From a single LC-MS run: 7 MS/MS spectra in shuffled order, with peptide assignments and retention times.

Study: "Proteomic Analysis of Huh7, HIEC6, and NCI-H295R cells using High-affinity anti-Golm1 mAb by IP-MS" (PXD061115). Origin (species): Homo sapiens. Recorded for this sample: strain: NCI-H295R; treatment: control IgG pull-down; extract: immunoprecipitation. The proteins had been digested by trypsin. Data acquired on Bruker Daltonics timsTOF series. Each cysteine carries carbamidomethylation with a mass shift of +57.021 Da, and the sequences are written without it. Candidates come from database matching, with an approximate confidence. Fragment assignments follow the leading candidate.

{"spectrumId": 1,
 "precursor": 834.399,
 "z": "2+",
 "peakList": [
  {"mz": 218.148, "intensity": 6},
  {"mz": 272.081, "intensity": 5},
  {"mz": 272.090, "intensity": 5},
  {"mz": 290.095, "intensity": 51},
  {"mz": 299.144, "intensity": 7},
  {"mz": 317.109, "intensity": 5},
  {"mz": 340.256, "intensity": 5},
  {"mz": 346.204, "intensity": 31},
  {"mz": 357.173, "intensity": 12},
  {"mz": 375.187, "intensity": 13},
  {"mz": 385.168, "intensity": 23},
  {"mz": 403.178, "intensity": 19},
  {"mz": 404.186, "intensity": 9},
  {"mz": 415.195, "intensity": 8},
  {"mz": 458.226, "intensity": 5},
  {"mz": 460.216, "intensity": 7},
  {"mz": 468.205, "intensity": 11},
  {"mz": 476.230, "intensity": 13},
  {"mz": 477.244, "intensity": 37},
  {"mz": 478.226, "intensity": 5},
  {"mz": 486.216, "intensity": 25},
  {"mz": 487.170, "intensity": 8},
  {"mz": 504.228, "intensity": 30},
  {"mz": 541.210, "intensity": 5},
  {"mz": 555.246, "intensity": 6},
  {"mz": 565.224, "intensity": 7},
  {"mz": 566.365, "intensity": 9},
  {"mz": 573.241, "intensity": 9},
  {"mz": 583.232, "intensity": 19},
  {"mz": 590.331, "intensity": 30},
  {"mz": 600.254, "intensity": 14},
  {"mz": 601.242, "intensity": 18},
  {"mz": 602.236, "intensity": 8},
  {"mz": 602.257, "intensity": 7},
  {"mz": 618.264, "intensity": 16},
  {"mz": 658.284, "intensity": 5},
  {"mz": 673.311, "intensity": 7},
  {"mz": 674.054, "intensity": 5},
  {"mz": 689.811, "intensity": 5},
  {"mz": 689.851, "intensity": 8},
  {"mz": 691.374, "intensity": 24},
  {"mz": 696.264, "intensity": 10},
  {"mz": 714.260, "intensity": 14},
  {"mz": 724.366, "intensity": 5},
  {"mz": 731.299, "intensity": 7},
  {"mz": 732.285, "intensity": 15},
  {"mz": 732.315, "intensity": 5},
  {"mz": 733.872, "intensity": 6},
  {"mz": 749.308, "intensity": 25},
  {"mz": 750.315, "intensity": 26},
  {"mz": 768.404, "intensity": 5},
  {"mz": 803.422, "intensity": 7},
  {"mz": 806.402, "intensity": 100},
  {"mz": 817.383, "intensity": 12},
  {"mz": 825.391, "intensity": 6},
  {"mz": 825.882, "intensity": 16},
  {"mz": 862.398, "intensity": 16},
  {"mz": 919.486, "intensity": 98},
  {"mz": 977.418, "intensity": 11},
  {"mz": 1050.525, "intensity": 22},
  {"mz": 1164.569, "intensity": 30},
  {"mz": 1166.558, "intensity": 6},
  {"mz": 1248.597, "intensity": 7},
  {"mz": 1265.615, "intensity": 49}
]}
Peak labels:
218.148	y2 +AK
346.204	y3 +Q
477.244	y4 +M
590.331	y5 +L
691.374	y6 +T
806.402	y7 +D
919.486	y8 +L
1050.525	y9 +M
1164.569	y10 +N
1265.615	y11 +T
689.851	y12++ +I
290.095	b3 +SDS
403.178	b4 +I
504.228	b5 +T
618.264	b6 +N
749.308	b7 +M
862.398	b8 +L
977.418	b9 +D
460.216	y4-NH3
1248.597	y11-NH3
724.366	y13-H2O++
272.090	b3-H2O
385.168	b4-H2O
486.216	b5-H2O
600.254	b6-H2O
601.242	b6-NH3
731.299	b7-H2O
732.285	b7-NH3
375.187	a4
476.230	a5
825.391	prec-H2O++
825.882	prec-NH3++
Leading candidate: SDSITNMLDTLMQAK (99%)
RT: 31.1 min

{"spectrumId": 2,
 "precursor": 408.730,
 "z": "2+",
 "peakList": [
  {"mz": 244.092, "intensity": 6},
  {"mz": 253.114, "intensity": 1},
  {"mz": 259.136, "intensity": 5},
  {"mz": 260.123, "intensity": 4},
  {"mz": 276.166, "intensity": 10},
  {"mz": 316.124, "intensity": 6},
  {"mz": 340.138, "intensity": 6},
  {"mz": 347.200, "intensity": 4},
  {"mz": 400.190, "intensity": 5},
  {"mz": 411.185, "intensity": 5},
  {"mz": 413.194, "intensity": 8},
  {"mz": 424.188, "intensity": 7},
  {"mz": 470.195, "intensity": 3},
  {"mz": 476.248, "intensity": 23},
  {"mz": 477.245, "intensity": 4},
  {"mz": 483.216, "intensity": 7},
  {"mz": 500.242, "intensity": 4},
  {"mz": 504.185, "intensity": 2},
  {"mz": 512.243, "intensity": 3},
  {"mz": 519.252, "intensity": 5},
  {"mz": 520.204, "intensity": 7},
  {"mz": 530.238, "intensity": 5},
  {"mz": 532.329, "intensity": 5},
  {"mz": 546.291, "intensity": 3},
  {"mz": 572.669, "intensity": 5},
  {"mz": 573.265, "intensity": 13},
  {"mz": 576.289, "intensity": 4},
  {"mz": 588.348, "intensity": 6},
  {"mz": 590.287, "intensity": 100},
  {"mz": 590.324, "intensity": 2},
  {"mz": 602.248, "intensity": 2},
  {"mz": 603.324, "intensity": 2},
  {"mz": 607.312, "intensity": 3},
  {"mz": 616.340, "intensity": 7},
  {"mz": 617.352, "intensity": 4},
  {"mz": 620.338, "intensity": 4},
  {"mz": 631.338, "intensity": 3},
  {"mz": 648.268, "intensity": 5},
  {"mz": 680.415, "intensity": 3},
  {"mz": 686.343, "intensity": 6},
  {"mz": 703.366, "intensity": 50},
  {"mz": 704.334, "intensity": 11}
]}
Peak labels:
276.166	y2 +TR
347.200	y3 +A
476.248	y4 +E
590.287	y5 +N
703.366	y6 +L
259.136	y2-NH3
573.265	y5-NH3
686.343	y6-NH3
244.092	NE internal
Leading candidate: LLNEATR (99%)
RT: 11.1 min

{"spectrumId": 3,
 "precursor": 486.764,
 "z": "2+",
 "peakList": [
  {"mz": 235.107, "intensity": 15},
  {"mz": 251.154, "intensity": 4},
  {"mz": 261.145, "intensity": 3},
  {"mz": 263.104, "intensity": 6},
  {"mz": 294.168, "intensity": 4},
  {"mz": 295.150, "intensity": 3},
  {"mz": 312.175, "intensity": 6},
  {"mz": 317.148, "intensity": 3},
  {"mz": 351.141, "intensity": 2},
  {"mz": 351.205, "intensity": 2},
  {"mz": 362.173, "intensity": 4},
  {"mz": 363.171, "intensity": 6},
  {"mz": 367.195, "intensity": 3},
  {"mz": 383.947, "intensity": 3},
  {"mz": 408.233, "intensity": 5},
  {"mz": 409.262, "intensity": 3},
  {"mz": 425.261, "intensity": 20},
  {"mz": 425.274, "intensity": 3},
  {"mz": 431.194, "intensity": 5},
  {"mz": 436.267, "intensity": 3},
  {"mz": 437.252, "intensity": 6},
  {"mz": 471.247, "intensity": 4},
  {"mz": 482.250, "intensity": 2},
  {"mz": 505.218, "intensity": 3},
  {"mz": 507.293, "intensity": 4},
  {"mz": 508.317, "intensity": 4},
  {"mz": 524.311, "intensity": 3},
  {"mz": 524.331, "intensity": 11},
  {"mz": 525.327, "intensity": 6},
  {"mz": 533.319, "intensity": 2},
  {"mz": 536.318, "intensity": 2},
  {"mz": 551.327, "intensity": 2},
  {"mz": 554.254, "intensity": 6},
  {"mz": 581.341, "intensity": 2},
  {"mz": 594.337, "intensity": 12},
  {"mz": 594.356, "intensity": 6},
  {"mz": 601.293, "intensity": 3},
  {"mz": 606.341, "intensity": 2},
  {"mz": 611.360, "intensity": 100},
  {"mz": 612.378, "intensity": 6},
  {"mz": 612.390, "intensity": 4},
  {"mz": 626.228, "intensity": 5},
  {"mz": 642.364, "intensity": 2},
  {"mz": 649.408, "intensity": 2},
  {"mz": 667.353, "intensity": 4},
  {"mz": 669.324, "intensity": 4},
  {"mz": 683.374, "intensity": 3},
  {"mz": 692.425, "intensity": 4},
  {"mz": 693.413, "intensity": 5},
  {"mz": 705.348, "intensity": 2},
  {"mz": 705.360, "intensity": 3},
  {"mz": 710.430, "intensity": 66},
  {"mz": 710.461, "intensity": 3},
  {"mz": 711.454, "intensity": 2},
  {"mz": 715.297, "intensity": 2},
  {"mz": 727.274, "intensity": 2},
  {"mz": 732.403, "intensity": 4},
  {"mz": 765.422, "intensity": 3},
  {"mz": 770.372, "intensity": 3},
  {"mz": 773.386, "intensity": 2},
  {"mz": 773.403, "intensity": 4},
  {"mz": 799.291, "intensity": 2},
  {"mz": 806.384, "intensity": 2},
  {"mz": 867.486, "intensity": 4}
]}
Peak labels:
312.175	y2 +HR
425.261	y3 +L
524.331	y4 +V
611.360	y5 +S
710.430	y6 +V
263.104	b2 +DF
362.173	b3 +V
294.168	y2-H2O
295.150	y2-NH3
408.233	y3-NH3
594.337	y5-NH3
692.425	y6-H2O
693.413	y6-NH3
431.194	b4-H2O
235.107	a2
437.252	SVLH internal
Leading candidate: DFVSVLHR (99%)
RT: 19.9 min

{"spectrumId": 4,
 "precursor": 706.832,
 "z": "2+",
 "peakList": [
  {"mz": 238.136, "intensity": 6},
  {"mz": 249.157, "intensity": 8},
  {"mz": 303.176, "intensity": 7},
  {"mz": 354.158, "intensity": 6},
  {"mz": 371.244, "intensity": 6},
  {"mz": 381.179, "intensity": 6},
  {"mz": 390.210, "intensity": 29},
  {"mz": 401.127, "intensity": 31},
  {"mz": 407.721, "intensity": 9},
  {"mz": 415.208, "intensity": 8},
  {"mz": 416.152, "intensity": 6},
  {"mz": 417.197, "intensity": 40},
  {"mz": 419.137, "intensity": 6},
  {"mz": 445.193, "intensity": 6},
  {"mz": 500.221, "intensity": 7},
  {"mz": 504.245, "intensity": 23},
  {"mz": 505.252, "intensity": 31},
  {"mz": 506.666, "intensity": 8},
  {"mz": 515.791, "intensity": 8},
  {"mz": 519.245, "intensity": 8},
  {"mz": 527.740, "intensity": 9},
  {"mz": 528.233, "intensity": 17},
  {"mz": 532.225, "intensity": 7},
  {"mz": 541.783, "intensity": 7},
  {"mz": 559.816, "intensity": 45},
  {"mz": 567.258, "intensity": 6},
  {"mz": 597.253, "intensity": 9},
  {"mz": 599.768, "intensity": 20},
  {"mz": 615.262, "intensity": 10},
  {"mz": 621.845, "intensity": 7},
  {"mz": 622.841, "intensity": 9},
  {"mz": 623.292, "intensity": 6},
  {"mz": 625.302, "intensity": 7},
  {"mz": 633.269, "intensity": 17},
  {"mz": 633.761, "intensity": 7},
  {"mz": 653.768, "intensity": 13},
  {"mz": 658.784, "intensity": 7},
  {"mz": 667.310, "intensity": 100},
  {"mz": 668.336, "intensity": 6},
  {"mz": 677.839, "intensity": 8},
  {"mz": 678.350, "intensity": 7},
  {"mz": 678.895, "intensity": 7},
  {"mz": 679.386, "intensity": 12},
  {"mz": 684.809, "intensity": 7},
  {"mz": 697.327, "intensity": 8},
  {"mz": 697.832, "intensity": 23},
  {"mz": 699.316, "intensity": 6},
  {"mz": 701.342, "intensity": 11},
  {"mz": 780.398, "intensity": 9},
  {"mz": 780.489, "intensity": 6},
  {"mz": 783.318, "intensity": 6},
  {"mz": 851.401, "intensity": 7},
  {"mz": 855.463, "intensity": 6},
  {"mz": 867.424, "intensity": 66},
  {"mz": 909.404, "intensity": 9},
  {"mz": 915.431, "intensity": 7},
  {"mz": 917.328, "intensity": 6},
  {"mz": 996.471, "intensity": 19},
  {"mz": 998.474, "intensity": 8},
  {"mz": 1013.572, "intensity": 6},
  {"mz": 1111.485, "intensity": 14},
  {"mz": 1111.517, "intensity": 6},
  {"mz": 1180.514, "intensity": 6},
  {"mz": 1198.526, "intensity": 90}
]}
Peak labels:
303.176	y2 +QR
390.210	y3 +S
504.245	y4 +N
667.310	y5 +Y
780.398	y6 +I
867.424	y7 +S
996.471	y8 +E
1111.485	y9 +D
1198.526	y10 +S
599.768	y10++
417.197	b4
633.269	b6 +ES
909.404	b8 +IY
1180.514	y10-H2O
528.233	b5-H2O
615.262	b6-H2O
697.832	prec-H2O++
419.137	SDES internal
445.193	LSDE internal
Leading candidate: TLSDESIYNSQR (99%)
RT: 16.6 min

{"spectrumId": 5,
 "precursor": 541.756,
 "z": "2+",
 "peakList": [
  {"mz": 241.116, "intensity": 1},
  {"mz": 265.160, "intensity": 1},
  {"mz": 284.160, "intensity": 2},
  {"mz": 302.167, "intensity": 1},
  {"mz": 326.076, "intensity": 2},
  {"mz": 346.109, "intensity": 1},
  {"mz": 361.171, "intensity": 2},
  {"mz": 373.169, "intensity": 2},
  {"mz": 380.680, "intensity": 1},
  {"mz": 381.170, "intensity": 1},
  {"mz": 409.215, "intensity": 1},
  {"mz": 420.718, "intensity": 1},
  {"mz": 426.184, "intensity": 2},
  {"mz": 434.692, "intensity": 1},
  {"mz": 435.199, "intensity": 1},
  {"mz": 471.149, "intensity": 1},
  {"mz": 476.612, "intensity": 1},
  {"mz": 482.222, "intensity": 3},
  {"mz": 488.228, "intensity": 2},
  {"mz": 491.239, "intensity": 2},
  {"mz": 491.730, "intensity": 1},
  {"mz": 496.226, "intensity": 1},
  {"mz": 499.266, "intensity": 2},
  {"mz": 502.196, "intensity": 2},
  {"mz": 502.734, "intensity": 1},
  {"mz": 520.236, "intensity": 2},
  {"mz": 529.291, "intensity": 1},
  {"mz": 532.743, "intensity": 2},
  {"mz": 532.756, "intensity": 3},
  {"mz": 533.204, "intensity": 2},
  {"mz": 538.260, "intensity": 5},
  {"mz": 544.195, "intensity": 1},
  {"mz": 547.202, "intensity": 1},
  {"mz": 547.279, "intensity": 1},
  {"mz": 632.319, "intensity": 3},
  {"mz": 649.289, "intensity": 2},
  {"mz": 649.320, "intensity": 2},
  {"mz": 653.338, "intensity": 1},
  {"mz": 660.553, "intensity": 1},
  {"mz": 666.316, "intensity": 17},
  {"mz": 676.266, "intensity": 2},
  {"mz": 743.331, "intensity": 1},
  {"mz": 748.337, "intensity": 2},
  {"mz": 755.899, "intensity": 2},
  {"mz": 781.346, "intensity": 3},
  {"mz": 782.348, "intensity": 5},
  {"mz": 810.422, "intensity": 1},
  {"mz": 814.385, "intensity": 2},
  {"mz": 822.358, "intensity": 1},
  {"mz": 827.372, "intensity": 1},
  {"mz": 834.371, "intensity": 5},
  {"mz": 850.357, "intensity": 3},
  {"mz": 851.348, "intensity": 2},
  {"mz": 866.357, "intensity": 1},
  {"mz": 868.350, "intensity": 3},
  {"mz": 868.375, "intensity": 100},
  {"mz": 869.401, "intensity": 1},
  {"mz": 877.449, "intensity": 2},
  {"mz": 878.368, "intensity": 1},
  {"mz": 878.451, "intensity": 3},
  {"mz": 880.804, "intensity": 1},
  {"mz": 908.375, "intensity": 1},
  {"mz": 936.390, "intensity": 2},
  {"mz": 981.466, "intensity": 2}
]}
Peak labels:
409.215	y3 +SFR
538.260	y4 +E
666.316	y5 +Q
781.346	y6 +D
868.375	y7 +S
434.692	y7++
981.466	y8 +I
491.239	y8++
302.167	b3 +TIS
649.289	y5-NH3
850.357	y7-H2O
851.348	y7-NH3
426.184	y7-NH3++
482.222	y8-H2O++
284.160	b3-H2O
532.756	prec-H2O++
Leading candidate: TISDQESFR (99%)
RT: 14.4 min

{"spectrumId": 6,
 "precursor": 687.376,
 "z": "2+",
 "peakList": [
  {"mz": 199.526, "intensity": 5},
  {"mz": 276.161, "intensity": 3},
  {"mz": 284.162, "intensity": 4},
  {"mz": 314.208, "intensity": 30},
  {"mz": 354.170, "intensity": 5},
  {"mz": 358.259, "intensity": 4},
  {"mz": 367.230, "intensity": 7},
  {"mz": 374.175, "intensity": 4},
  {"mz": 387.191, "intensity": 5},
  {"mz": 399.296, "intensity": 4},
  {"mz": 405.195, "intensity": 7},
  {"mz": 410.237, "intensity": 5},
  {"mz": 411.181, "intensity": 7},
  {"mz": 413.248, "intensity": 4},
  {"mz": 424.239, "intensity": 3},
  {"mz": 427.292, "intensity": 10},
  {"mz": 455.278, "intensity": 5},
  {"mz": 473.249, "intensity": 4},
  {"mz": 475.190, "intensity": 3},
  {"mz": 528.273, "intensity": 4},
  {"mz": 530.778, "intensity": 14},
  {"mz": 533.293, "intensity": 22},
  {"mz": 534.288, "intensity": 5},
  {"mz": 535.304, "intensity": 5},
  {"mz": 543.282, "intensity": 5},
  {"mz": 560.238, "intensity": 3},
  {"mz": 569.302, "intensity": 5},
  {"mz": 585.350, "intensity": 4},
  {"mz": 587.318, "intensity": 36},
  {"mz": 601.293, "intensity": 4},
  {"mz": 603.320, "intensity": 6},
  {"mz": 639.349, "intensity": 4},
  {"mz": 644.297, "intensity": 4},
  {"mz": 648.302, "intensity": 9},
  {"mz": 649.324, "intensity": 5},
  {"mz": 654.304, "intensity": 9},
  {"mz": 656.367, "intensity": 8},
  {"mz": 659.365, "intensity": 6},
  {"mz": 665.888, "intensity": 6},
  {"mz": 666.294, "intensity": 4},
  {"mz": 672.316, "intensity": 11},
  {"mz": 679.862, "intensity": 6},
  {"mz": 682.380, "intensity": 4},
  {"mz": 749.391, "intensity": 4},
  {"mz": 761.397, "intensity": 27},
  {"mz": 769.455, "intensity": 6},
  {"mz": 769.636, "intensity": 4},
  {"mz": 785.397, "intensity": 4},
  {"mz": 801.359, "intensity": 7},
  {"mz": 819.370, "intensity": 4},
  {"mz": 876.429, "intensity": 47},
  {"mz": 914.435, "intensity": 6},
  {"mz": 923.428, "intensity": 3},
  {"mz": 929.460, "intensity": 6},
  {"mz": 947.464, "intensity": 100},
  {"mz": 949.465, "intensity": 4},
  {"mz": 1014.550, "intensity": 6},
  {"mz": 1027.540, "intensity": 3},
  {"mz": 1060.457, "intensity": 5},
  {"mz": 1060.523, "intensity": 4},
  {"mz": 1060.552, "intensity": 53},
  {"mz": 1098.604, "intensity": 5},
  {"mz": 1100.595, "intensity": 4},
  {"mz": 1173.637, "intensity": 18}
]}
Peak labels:
276.161	y2 +EK
405.195	y3 +E
533.293	y4 +K
761.397	y6 +LD
876.429	y7 +D
947.464	y8 +A
1060.552	y9 +L
530.778	y9++
1173.637	y10 +L
587.318	y10++
314.208	b3 +SLL
427.292	b4 +L
1098.604	b10
387.191	y3-H2O
929.460	y8-H2O
399.296	a4
Leading candidate: SLLLADLDKEEK (99%)
RT: 21.6 min

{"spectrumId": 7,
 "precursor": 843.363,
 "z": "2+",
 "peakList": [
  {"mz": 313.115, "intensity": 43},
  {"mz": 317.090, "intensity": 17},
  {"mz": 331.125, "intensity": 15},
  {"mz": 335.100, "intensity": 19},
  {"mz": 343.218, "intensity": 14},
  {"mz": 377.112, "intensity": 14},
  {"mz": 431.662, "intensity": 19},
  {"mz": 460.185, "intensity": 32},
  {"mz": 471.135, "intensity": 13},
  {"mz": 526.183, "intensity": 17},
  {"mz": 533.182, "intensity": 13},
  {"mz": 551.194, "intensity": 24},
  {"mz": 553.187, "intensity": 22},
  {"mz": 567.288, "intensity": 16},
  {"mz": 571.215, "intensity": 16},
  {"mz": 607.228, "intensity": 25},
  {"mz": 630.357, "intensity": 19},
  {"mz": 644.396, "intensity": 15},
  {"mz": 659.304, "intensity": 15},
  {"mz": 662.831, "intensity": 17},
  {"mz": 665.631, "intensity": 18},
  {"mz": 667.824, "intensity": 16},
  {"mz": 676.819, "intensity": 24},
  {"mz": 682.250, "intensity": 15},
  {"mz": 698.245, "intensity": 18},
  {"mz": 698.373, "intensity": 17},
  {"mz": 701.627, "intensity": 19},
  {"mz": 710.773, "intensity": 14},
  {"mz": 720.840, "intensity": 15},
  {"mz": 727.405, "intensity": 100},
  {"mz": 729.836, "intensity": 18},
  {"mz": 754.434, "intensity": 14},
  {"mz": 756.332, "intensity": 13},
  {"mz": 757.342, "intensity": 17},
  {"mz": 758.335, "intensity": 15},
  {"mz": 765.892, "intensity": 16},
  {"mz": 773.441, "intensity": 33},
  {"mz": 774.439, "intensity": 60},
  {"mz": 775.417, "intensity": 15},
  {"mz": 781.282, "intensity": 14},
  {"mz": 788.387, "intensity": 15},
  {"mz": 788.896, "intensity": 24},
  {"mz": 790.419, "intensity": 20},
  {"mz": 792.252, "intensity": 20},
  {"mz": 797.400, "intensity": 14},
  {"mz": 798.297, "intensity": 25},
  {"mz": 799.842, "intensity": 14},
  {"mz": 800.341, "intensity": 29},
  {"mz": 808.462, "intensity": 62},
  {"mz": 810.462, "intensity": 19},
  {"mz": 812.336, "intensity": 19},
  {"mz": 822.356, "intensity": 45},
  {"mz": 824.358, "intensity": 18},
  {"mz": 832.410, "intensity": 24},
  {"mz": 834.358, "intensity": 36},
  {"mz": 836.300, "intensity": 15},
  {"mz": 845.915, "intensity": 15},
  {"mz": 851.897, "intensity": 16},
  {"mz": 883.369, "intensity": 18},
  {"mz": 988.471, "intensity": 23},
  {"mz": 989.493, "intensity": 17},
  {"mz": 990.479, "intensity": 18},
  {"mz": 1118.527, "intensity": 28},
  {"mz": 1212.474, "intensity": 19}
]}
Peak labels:
630.357	y5
727.405	y6 +P
988.471	y8 +TC
756.332	y12++
799.842	y13++ +S
335.100	b3 +SSC
698.245	b6 +SFE
1212.474	b10
317.090	b3-H2O
551.194	b5-H2O
781.282	b7-H2O
834.358	prec-H2O++
Leading candidate: SSCSFETCPRPTEK (99%)
RT: 13.0 min